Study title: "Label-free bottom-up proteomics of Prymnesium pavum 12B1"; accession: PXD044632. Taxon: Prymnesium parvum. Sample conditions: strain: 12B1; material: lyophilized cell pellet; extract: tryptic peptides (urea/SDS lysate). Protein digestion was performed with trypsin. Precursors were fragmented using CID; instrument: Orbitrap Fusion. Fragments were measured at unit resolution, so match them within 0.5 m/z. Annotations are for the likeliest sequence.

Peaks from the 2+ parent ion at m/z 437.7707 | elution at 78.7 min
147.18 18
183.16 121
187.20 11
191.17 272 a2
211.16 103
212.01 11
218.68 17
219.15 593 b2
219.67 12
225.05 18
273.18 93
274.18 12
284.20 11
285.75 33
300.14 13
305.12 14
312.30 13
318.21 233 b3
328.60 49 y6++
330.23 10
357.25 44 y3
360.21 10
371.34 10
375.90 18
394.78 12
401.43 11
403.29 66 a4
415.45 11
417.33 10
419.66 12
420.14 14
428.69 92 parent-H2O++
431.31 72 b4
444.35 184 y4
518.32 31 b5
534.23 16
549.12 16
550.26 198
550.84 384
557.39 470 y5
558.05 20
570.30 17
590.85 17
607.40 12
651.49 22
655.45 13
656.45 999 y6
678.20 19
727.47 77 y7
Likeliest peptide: FAVLSPLK
Confidence: high
Modifications: none; Elemental formula: C43H71N9O10; Matched intensity: 70%; Bond coverage: 5 of 7